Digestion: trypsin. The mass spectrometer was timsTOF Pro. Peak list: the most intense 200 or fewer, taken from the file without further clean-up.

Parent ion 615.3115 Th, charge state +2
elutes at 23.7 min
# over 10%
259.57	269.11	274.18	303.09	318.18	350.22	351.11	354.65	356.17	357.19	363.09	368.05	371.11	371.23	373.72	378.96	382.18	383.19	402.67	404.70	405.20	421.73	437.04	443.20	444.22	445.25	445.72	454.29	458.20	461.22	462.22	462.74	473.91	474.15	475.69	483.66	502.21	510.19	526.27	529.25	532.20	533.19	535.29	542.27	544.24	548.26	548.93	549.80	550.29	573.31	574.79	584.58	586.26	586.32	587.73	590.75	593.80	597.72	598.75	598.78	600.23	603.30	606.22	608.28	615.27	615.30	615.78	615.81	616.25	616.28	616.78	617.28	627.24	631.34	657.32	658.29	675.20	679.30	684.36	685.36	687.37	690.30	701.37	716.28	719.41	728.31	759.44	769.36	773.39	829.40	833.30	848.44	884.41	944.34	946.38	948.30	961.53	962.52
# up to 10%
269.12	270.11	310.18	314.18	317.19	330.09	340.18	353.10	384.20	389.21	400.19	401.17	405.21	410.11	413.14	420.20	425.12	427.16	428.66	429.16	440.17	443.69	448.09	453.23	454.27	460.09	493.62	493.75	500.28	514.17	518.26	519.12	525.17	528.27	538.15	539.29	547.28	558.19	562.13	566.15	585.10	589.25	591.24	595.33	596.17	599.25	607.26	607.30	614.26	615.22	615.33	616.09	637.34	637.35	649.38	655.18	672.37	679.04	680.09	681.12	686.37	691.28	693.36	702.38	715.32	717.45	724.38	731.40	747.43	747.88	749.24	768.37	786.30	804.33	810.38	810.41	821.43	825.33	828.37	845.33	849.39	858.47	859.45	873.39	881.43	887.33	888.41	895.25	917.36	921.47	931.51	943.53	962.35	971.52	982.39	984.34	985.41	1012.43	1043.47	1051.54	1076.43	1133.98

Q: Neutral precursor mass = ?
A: Multiplying (m/z − 1.00728) by 2 gives a neutral mass of 1228.608 Da.

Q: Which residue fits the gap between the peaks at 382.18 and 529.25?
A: The spacing comes out at 147.07. That corresponds to phenylalanine (F), residue mass 147.07.

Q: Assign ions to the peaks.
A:
y5+	573.31
y6+	701.37
y7+	848.44
y8+	961.53
y9++	549.80
b2+	269.11
b3+	382.18
b4+	529.25
b5+	657.32
b9++	542.27
y6-NH3+	684.36
y8-H2O+	943.53
y9++ M+1	550.29

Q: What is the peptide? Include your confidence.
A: MHIFQPEISK
Certainty: confident, 99%

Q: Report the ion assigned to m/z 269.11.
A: The m/z 269.11 peak is b2+, meaning the first 2 residues (MH), charge 1+.

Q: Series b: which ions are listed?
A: b2, b3, b4, b5 and b9.

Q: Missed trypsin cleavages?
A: It has none.